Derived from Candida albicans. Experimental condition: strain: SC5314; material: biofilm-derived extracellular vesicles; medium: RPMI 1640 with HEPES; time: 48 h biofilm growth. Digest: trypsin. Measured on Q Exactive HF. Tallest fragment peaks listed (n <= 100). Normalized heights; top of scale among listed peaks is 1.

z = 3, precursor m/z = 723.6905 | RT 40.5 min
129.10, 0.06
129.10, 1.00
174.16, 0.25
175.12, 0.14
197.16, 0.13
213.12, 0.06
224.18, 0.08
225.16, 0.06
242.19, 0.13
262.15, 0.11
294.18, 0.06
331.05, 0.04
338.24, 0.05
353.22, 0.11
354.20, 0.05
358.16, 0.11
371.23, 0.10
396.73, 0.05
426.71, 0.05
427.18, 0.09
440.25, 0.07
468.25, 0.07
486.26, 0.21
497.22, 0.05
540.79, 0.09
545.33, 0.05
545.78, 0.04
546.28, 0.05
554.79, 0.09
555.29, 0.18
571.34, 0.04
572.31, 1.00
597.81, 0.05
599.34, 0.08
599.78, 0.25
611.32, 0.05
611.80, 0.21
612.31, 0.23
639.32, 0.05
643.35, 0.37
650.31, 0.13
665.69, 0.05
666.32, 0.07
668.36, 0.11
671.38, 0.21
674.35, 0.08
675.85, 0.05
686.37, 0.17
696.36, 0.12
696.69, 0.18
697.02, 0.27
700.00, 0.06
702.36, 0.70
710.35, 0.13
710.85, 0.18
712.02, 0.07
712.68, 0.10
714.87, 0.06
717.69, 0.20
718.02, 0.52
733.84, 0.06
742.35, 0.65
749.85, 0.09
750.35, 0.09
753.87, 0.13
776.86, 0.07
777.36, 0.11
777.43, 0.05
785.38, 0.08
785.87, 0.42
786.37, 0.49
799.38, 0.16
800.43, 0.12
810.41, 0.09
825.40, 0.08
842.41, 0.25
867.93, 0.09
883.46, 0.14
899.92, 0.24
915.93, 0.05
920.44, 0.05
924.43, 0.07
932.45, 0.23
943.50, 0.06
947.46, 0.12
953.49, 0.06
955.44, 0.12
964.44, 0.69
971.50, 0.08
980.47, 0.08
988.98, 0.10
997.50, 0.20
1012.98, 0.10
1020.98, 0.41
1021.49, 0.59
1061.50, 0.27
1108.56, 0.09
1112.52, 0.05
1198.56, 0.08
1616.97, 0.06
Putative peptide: KLEDLSPSTHNM[Oxidation]EVPNVSR (very high, 99%)
Intensity explained: 73% | Cleavages seen: 15 of 18 | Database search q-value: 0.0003 | From protein: Eukaryotic translation initiation factor 5A (ANB1, O94083) | Location: 69-87
Ions assigned:
y1: 175.12
b2-H2O: 224.18
b2-NH3: 225.16
b2: 242.19
y2: 262.15
b3-H2O: 353.22
b3-NH3: 354.20
internal-LED: 358.16
b3: 371.23
b4-H2O: 468.25
b4: 486.26
b10-H2O++: 545.78
b10-H2O++ M+1: 546.28
b10++: 554.79
y5-NH3: 555.29
a5: 571.34
y5: 572.31
b5: 599.34
y10++: 599.78
b11++: 611.80
b11++ M+1: 612.31
y11++: 650.31
b6-H2O: 668.36
y6: 671.38
b6: 686.37
p-CH4SO+++: 702.36
y13-CH4SO++: 710.35
y13-CH4SO++ M+1: 710.85
p-H2O+++: 717.69
p-NH3+++: 718.02
y13-NH3++: 733.84
y13++: 742.35
b13++: 749.85
b13++ M+1: 750.35
y14-CH4SO++: 753.87
y14-H2O++: 776.86
y14-NH3++: 777.36
y14++: 785.87
y14++ M+1: 786.37
b14++: 799.38
y7: 800.43
y15-CH4SO++: 810.41
y15++: 842.41
y16-CH4SO++: 867.93
y8-CH4SO: 883.46
y16++: 899.92
y17-CH4SO++: 932.45
y8: 947.46
b9-H2O: 953.49
y17-H2O++: 955.44
y17++: 964.44
b9: 971.50
y18-CH4SO++: 988.98
y9-CH4SO: 997.50
y18++: 1020.98
y18++ M+1: 1021.49
y9: 1061.50
b10: 1108.56
y10: 1198.56